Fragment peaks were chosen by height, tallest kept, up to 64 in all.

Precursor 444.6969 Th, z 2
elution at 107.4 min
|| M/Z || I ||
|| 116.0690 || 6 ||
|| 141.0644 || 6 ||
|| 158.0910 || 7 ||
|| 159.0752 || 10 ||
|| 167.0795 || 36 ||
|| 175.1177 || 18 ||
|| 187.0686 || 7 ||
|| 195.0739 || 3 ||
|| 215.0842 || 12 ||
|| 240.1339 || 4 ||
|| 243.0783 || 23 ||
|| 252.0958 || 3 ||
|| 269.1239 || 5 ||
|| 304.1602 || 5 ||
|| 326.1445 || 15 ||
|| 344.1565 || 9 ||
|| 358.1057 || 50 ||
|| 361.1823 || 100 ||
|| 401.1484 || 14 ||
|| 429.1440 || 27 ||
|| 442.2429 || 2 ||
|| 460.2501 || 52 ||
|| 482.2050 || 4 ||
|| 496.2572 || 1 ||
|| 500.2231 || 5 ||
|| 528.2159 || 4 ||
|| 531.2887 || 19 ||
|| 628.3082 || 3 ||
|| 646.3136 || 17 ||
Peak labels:
- 158.0910: y1-NH3
- 175.1177: y1
- 215.0842: a2
- 243.0783: b2
- 304.1602: y2
- 344.1565: y3-NH3
- 358.1057: b3
- 361.1823: y3
- 401.1484: a4
- 429.1440: b4
- 442.2429: y4-H2O
- 460.2501: y4
- 528.2159: b5
- 531.2887: y5
- 628.3082: y6-H2O
- 646.3136: y6
First choice: (-17.03)-QMDAVGER - firm, 99%
PTMs: cyclisation to pyroglutamate on the N-terminus
Formula: C35H57N11O14S
Precursor error: -1.7 ppm
Bond coverage: 6 of 7
Order not shown by the fragments: Q1-M2

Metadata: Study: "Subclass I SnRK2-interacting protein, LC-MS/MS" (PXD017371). The sample derives from Arabidopsis thaliana. Sample conditions: material: seedlings, GFP immunoprecipitate; extract: anti-GFP co-immunoprecipitation. The protein sample was treated with trypsin for digestion. What were the spectra measured on? TripleTOF 5600.